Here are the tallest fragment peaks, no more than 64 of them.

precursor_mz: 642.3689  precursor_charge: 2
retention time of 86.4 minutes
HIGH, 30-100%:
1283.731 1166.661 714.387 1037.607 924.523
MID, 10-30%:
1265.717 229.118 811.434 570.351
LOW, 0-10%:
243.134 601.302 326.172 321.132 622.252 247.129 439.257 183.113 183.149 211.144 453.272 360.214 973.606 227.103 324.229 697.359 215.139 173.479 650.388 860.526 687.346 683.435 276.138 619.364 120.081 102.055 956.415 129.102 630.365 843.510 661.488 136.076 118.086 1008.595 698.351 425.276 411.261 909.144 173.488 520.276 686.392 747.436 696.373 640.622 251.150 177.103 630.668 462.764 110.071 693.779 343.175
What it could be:
#1 KM[Oxidation]PEVIPILEV: 99%
PTMs: oxidation on M2 | Formula: C59H102N12O17S | Monoisotopic mass: 1282.7207 Da | Precursor error: +2.0 ppm | Matched intensity: 84% | Backbone bonds with an ion: 7 of 10 | From protein: Synaptosomal-associated protein 47 (SNAP47, Q5SQN1) | Observed mass: 1282.723 Da
Annotated peaks: 1283.731 -> p, 1166.661 -> b10, 714.387 -> b6, 1037.607 -> b9, 924.523 -> b8, 229.118 -> y2-H2O, 811.434 -> b7, 570.351 -> y5, 243.134 -> int. LE, 601.302 -> b5, 326.172 -> int. PEV, 247.129 -> y2, 439.257 -> int. PEVI, 183.149 -> int. IP-CO, 211.144 -> int. IP, 453.272 -> int. PILE, 360.214 -> y3, 973.606 -> b9-CH4SO, 227.103 -> int. PE, 324.229 -> int. IPI, 697.359 -> b6-NH3, 215.139 -> int. LE-CO, 650.388 -> b6-CH4SO, 860.526 -> b8-CH4SO, 683.435 -> y6, 276.138 -> b2, 102.055 -> immonium E, 118.086 -> y1, 1008.595 -> y9, 686.392 -> a6, 747.436 -> b7-CH4SO, 696.373 -> b6-H2O, 462.764 -> b8^2

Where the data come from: Species sampled: Homo sapiens. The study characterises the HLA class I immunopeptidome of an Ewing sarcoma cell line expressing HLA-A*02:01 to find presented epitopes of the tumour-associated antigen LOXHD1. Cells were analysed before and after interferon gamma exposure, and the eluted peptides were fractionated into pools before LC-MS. Experimental condition: run type: fraction series; strain: SK-N-MC expressing HLA-A*02:01; material: cells; health: Ewing sarcoma; treatment: untreated; extract: HLA class I peptides (bb7.2 immunoprecipitation); fraction: 2. Digestion enzyme: none used. Instrument | Orbitrap Fusion.